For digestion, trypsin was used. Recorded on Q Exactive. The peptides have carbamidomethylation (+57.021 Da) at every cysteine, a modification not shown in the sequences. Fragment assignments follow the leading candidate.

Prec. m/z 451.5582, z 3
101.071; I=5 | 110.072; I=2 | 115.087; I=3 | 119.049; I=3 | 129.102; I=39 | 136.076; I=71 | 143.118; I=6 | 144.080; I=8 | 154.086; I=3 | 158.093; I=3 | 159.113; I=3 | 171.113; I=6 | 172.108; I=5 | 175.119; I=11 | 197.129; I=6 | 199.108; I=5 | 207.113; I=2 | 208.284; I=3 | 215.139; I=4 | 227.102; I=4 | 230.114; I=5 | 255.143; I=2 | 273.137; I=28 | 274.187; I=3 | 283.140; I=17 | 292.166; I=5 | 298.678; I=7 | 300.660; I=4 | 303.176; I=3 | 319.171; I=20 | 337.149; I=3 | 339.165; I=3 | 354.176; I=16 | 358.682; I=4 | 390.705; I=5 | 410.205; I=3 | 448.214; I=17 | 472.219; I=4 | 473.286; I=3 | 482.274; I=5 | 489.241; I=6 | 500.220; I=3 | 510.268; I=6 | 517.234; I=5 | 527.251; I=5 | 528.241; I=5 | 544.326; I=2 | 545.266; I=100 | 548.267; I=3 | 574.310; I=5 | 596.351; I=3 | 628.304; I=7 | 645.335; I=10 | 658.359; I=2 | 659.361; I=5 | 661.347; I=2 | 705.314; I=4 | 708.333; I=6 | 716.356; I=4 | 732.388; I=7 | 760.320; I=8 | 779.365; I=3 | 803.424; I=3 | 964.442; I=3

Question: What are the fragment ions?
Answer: 175.119 y1 +R; 319.171 y3 +GS; 448.214 y4 +E; 545.266 y5 +P; 273.137 y5²⁺; 708.333 y6 +Y; 779.365 y7 +A; 964.442 y9 +GQ; 292.166 b2 +YK; 645.335 b6; 158.093 y1-NH3; 527.251 y5-H2O; 528.241 y5-NH3; 628.304 b6-NH3; 199.108 PE-CO internal; 227.102 PE internal; 283.140 PGQ internal; 354.176 PGQA internal; 101.071 imm Q; 136.076 imm Y

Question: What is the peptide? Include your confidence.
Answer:
* YKPGQAYPEGSR	confident
Probable second peptide in the scan: VAALDATNK/2 at m/z 451.75, with 171.113 b2; 548.267 y5; 661.347 y6; 732.388 y7; 803.424 y8